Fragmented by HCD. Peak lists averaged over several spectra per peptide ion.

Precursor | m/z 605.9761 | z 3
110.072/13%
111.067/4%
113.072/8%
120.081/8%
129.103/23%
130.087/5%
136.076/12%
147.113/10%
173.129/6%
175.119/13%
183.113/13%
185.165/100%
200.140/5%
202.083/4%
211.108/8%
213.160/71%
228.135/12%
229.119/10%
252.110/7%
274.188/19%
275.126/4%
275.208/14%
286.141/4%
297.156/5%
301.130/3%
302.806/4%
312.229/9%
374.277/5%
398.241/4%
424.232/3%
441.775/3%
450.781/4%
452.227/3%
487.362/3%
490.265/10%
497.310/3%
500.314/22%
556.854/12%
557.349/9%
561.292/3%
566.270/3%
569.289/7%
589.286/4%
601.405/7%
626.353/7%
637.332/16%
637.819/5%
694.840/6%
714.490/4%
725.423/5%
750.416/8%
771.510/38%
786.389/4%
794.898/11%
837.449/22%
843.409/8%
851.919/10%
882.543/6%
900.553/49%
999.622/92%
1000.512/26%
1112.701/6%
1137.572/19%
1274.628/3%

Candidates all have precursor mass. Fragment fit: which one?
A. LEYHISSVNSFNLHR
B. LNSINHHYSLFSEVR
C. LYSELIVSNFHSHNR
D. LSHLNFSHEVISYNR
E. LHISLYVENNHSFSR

B fits best.

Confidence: very strong
Peaks accounted for: 1000.512 -> y8, 837.449 -> y7, 274.188 -> y2, 1137.572 -> y9, 637.332 -> y5, 110.072 -> imm H, 175.119 -> y1, 228.135 -> b2, 136.076 -> imm Y, 794.898 -> y13²⁺, 851.919 -> y14²⁺, 490.265 -> y4, 750.416 -> y6, 211.108 -> b2-NH3, 843.409 -> y14-NH3²⁺, 120.081 -> imm F, 569.289 -> y9²⁺, 694.840 -> y11²⁺, 637.819 -> y10²⁺, 297.156 -> b3-H2O, 200.140 -> a2, 786.389 -> y13-NH3²⁺, 452.227 -> internal-SINH, 1274.628 -> y10